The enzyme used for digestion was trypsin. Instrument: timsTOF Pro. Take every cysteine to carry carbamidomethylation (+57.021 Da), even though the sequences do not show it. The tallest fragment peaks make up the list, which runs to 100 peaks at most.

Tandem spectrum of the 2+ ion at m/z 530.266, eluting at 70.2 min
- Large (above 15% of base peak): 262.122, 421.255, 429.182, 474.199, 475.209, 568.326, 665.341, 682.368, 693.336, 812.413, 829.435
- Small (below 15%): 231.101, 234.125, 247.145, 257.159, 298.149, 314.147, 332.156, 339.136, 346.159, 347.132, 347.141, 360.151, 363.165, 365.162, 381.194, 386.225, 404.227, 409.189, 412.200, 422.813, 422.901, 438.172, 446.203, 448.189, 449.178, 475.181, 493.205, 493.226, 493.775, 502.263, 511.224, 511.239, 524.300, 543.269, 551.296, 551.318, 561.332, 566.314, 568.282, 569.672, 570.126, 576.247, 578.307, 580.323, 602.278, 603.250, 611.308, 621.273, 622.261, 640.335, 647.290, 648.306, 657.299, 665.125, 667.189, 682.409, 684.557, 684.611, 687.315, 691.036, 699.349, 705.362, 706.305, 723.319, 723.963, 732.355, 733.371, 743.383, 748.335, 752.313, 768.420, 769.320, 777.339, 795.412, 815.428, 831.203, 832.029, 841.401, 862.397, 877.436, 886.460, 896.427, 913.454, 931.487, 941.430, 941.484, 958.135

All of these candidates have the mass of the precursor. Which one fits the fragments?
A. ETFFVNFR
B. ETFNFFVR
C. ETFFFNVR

Result: B, ETFNFFVR. b and y ions with a match: 3 for A, 5 for B and 3 for C.

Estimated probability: 0.99
Peak assignments:
b2	231.101
FV internal	247.145
y2-NH3	257.159
b3-H2O	360.151
TFN internal	363.165
y3-NH3	404.227
FNF internal	409.189
y3	421.255
b4-H2O	474.199
b4-NH3	475.181
y4-NH3	551.296
y4	568.326
b5-H2O	621.273
y5-NH3	665.341
y5	682.368
b6-NH3	769.320
y6-NH3	812.413
y6	829.435
y7-NH3	913.454